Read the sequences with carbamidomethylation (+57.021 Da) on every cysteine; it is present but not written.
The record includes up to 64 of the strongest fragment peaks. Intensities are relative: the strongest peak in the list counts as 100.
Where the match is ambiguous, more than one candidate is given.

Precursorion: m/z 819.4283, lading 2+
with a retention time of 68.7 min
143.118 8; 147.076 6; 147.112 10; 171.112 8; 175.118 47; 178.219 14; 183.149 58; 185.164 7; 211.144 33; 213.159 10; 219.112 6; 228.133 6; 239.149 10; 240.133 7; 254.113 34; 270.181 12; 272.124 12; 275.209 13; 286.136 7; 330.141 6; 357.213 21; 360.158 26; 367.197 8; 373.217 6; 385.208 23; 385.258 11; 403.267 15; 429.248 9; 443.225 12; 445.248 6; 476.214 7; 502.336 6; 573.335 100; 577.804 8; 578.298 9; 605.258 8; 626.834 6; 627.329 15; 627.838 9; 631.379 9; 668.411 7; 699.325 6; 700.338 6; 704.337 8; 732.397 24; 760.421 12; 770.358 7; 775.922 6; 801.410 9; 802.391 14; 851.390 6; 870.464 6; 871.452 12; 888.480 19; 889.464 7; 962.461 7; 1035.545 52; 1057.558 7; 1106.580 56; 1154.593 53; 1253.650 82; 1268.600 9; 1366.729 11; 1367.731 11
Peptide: SSPIFAFQEEVQKK
Confidence: 99%
Alternative assignments: none found
Error: -2.5 ppm; Bonds covered: 13 of 13; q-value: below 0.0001
Peak labels:
147.076: a2
147.112: y1
183.149: PI-CO internal
211.144: PI internal
219.112: FA internal
228.133: VQ internal
254.113: b3-H2O
272.124: b3
275.209: y2
357.213: a4
367.197: b4-H2O
385.208: b4
385.258: y3-H2O
403.267: y3
429.248: PIFA internal
476.214: AFQE internal
502.336: y4
627.329: y10^2
631.379: y5
732.397: y12^2
760.421: y6
775.922: y13^2
870.464: y7-H2O
871.452: y7-NH3
888.480: y7
1035.545: y8
1106.580: y9
1253.650: y10
1366.729: y11
1367.731: y11 iso1

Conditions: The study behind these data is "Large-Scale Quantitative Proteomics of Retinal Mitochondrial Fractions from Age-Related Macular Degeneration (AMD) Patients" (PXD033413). This sample is of Homo sapiens origin. Experimental condition: material: retinal pigment epithelium, organelle-enriched fraction; clinical group: no AMD (Minnesota Grading System stage 1). Protein cleavage by trypsin. Instrument of acquisition: Orbitrap Fusion Lumos.